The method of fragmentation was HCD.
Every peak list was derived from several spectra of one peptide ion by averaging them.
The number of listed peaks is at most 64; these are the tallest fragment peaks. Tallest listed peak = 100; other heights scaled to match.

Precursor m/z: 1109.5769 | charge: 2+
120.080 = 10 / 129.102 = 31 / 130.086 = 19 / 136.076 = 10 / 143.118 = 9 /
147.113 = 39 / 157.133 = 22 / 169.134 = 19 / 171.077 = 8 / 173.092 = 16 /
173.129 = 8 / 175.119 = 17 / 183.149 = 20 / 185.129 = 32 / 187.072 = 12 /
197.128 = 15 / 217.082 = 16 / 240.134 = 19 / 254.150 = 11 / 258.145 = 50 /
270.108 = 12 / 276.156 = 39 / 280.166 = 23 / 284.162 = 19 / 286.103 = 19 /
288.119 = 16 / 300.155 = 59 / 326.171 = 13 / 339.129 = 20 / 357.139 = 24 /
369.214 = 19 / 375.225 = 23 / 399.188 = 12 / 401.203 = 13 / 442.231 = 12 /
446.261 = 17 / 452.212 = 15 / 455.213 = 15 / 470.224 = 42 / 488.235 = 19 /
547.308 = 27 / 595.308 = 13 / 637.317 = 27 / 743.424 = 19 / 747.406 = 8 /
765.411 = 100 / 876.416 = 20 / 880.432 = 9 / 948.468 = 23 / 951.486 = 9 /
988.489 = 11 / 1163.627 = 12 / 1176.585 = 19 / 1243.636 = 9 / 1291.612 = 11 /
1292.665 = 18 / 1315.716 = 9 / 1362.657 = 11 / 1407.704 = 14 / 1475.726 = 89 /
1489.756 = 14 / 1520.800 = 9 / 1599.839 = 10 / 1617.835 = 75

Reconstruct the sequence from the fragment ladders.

The precursor appears at m/z 1109.5769 with charge 2+; its neutral mass is 2217.139 Da.

Starting from water plus a proton (19.018), the y series reads from the C-terminus:
y1 147.113: +128.095 = K
y2 276.156: +129.043 = E
y3 375.225: +99.069 = V
y4 446.261: +71.036 = A
y5 547.308: +101.047 = T
y7 743.424: +196.116 = perhaps P + V (order unknown)
y8 880.432: +137.008 = D(+21.98)
y9 951.486: +71.054 = A
y11 1163.627: +212.141 = perhaps L/I + V (order unknown)
y12 1292.665: +129.038 = E
y13 1407.704: +115.039 = D
y14 1520.800: +113.096 = L/I
y15 1617.835: +97.035 = P
From the last y ion to the intact peptide (MH+): 600.31 = an unresolved gap

From the N-terminus, the b series, with one proton (1.007) as its origin:
b2 185.129: +184.122 = perhaps A + L/I (order unknown)
b3 300.155: +115.026 = D
b4 401.203: +101.048 = T
b5 488.235: +87.032 = S
b(n) 1475.726: +987.491 = an unresolved gap

Joining the ladders at b 488.235 and y 1617.835: 113.08 = L/I

Putting the steps together: (184.122 Da)DTSLPLDE(212.141 Da)AD[Cation:Na](196.116 Da)TAVEK. This is not a full sequence. L stands for leucine or isoleucine, which have the same mass.

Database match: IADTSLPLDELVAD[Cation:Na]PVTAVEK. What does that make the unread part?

IA weighs 184.121, for the gap of 184.122.
LV weighs 212.152, for the gap of 212.141.
PV weighs 196.121, for the gap of 196.116.
Whole peptide: calculated 2217.139 Da, measured 2217.139.

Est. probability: 0.99
Fragment ions: 129.102 (y1-H2O) | 130.086 (y1-NH3) | 147.113 (y1) | 157.133 (a2) | 169.134 (PV-CO internal) | 173.092 (TA internal) | 185.129 (b2) | 187.072 (AD internal) | 197.128 (PV internal) | 217.082 (DT internal) | 258.145 (y2-H2O) | 270.108 (ADT-H2O internal) | 276.156 (y2) | 288.119 (ADT internal) | 300.155 (b3) | 326.171 (PLD internal) | 369.214 (PVTA internal) | 375.225 (y3) | 401.203 (b4) | 446.261 (y4) | 455.213 (PLDE internal) | 470.224 (b5-H2O) | 488.235 (b5) | 547.308 (y5) | 743.424 (y7) | 880.432 (y8) | 951.486 (y9) | 1163.627 (y11) | 1292.665 (y12) | 1407.704 (y13) | 1475.726 (b14) | 1520.800 (y14) | 1599.839 (y15-H2O) | 1617.835 (y15)